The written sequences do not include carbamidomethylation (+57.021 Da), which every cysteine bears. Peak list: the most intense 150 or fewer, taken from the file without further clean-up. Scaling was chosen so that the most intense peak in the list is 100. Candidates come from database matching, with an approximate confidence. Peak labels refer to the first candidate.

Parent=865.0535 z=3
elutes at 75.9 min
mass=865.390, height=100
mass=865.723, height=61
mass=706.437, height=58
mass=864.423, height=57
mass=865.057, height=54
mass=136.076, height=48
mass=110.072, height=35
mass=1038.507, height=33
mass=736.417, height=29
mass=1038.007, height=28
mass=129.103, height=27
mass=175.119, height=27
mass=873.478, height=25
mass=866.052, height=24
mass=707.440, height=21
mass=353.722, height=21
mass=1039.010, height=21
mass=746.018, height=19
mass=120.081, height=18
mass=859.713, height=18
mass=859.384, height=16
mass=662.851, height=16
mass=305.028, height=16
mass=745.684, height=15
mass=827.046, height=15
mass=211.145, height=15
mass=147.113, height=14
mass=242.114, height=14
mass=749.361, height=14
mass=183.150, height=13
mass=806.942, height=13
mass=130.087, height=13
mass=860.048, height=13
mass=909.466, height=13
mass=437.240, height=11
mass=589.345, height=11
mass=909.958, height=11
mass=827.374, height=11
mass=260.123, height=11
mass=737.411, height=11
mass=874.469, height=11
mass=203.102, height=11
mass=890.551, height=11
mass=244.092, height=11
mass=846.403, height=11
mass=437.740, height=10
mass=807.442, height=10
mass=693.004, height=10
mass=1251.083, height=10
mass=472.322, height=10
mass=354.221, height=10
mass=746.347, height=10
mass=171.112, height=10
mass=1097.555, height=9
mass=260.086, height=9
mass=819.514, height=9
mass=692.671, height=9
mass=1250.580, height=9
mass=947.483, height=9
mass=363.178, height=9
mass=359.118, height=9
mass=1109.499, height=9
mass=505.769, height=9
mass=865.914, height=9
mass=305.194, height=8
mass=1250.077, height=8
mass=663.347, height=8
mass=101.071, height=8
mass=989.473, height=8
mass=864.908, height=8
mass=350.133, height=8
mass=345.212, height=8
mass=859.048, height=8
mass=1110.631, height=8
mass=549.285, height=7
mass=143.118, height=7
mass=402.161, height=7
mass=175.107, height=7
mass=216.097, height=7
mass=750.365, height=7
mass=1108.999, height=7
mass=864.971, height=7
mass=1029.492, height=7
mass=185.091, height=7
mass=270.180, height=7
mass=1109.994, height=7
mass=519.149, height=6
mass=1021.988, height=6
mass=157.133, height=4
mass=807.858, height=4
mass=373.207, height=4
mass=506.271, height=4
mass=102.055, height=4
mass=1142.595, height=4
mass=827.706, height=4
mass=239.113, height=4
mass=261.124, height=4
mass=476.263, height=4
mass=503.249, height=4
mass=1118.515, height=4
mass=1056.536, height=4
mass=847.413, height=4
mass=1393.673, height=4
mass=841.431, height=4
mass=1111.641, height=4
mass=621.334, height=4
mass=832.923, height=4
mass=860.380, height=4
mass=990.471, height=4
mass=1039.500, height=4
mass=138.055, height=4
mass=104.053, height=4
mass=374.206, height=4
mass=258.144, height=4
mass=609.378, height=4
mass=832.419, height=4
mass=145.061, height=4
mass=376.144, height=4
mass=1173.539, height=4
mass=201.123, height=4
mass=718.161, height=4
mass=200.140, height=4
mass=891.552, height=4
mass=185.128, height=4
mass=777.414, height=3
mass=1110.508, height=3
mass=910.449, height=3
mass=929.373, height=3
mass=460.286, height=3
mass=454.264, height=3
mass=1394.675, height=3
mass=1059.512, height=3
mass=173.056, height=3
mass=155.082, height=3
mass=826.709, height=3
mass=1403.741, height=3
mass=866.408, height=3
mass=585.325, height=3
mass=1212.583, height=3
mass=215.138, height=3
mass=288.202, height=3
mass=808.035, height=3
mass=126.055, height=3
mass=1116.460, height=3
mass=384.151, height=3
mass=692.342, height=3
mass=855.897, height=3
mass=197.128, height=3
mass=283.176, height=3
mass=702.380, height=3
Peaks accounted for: 865.390 (prec+++ iso1); 865.723 (prec+++ iso2); 865.057 (prec+++); 110.072 (imm H); 1038.507 (y(17)++ iso1); 736.417 (y(6)); 1038.007 (y(17)++); 175.119 (y(1)); 873.478 (y(7)); 866.052 (prec+++ iso3); 1039.010 (y(17)++ iso2); 120.081 (imm F); 859.713 (prec-NH3+++ iso1); 859.384 (prec-NH3+++); 662.851 (y(11)++); 860.048 (prec-NH3+++ iso2); 909.466 (y(15)++); 437.240 (y(7)++); 589.345 (y(5)); 244.092 (b(3)); 437.740 (y(7)++ iso1); 1097.555 (y(9)); 363.178 (y(3)); 359.118 (b(4)); 1109.499 (y(18)-H2O++ iso1); 505.769 (y(8)++); 663.347 (y(11)++ iso1); 101.071 (imm Q); 989.473 (y(16)++); 859.048 (prec-H2O+++); 549.285 (y(9)++); 216.097 (a(3)); 1108.999 (y(18)-H2O++); 1029.492 (y(17)-NH3++); 1109.994 (y(18)-H2O++ iso2); 519.149 (b(5)); 506.271 (y(8)++ iso1); 476.263 (y(4)); 832.923 (y(14)-NH3++ iso1); 860.380 (prec-NH3+++ iso3); 104.053 (imm M); 832.419 (y(14)-NH3++); 145.061 (a(2)); 929.373 (b(16)++); 173.056 (b(2)); 826.709 (y(21)+++)
Assignment: N[Deamidated]GADCPCHQLDNLSHHFLIMGR 99%
Mods: deamidation on N1
Molecular formula: C108H165N35O34S3
Theoretical neutral mass: 2592.1420 Da
Bonds covered: 16 of 21
From protein: Secreted frizzled-related protein 1 (SFRP1, Q8N474)
Precursor neutral mass: 2592.139 Da
Residues whose order the peaks leave open: H8-D11, N12-L13, M20-G21

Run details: Organism: Homo sapiens. Sample details: material: kidney tissue; method: LC-MS/MS, Q Exactive HF. Peptides were produced with trypsin as the protease. Ion dissociation was performed by HCD.